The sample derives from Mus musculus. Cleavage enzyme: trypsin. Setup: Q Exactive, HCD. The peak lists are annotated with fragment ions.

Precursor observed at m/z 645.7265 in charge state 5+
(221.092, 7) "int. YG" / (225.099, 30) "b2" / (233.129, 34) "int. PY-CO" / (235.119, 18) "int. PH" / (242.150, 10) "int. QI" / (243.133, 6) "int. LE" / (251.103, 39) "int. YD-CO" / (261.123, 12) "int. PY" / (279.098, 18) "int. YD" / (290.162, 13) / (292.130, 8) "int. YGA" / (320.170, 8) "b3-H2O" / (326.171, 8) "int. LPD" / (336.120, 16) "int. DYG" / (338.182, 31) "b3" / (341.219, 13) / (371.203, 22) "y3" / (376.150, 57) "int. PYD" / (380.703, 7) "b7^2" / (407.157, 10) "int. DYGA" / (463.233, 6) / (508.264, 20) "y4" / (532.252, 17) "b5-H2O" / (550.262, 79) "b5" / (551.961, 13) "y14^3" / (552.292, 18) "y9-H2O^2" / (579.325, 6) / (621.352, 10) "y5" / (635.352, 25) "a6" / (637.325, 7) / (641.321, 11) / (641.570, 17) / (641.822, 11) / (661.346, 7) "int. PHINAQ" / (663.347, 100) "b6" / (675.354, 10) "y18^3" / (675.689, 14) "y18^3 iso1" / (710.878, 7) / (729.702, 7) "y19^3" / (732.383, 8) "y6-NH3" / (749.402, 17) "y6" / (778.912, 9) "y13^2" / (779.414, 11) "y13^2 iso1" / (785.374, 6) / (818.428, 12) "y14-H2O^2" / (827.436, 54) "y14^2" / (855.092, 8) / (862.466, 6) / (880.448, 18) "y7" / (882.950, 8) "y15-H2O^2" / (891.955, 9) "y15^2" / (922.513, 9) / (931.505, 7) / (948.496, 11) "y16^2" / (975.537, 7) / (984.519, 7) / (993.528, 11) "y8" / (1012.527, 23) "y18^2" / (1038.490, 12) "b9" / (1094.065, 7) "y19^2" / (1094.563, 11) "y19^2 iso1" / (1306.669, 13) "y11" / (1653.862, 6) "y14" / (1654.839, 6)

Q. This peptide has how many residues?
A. Its length is 28 residues.

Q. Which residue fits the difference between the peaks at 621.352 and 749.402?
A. Delta = 128.050; match: glutamine (Q) (residue mass 128.059).

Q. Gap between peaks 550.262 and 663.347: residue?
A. That is a gap of 113.085, so it matches leucine or isoleucine (L/I) (residue mass 113.084).

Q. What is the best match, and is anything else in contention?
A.
- HSLPDLPYDYGALEPHINAQIMQLHHSK	0.99

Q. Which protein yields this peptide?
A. Superoxide dismutase [Mn], mitochondrial (Sod2, P09671), residues 26 to 53.